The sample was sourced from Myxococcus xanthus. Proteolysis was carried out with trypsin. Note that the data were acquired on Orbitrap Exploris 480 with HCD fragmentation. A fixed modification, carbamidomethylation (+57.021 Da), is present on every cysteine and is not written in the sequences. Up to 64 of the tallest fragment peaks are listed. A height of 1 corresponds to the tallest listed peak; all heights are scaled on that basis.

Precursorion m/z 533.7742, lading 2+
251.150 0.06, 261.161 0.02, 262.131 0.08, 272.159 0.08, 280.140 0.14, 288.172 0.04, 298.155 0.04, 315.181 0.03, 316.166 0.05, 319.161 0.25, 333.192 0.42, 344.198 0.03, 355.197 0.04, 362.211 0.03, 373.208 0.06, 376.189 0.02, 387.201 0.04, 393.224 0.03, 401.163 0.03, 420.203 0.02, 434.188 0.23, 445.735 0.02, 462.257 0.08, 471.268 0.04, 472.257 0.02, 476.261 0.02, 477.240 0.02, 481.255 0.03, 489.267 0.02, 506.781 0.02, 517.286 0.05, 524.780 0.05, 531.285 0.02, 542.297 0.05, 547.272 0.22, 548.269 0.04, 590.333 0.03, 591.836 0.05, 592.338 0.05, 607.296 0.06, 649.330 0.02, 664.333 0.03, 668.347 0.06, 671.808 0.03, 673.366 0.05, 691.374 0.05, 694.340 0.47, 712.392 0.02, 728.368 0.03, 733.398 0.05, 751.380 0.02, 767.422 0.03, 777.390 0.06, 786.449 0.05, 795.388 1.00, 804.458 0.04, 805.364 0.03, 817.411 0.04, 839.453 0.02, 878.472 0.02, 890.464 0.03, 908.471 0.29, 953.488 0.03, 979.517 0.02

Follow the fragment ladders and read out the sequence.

The 2+ precursor ion, m/z 533.7742, has neutral mass 1065.534 Da.

Here is the y series, read from the C-terminus and starting from water plus a proton (19.018):
y 319.161: +300.143 = a gap, not read here
y 434.188: +115.027 = D
y 547.272: +113.084 = L/I
y 694.340: +147.068 = F
y 795.388: +101.048 = T
y 908.471: +113.083 = L/I
y 979.517: +71.046 = A
Step from the last y ion to MH+: 87.02 = S

Reading from the N-terminal end, the b series starts at a proton (1.007):
b 272.159: +271.152 = a gap, not read here
b 373.208: +101.049 = T

Sequence with mass gaps: SALTFLD[gap 300.143]. L = Leu or Ile.

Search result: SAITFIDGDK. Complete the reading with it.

GDK weighs 300.143, for the gap of 300.143.
Total: 1065.534 Da calculated, 1065.534 Da from the precursor.

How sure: 99%
Identified fragments:
* 319.16 = y3 +GDK
* 434.19 = y4 +D
* 547.27 = y5 +I
* 694.34 = y6 +F
* 795.39 = y7 +T
* 908.47 = y8 +I
* 979.52 = y9 +A
* 272.16 = b3 +SAI
* 373.21 = b4 +T
* 890.46 = y8-H2O
* 445.74 = y8-H2O^2
* 481.26 = y9-H2O^2
* 355.20 = b4-H2O
* 261.16 = internal FI
* 376.19 = internal FID
* 401.16 = internal IDGD